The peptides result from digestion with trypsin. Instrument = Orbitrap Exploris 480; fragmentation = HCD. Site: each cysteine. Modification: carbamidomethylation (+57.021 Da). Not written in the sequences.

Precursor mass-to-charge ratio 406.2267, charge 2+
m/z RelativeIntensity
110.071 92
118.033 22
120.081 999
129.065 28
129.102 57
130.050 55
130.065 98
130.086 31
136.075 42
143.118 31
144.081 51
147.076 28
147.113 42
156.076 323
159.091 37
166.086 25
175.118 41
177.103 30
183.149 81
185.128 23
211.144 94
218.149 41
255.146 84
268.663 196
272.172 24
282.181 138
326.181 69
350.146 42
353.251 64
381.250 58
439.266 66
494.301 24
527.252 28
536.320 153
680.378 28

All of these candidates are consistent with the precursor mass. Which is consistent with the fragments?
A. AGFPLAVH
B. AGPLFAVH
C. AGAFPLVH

Which one? A, AGFPLAVH. In terms of matched b and y ions, the counts are 7 for A, 4 for B and 3 for C.

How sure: 99%
Ions assigned: 110.071 [imm H] | 120.081 [imm F] | 129.065 [b2] | 156.076 [y1] | 183.149 [int PL-CO] | 185.128 [int LA] | 211.144 [int PL] | 255.146 [y2] | 268.663 [y5++] | 282.181 [int PLA] | 326.181 [y3] | 381.250 [int PLAV] | 439.266 [y4] | 536.320 [y5]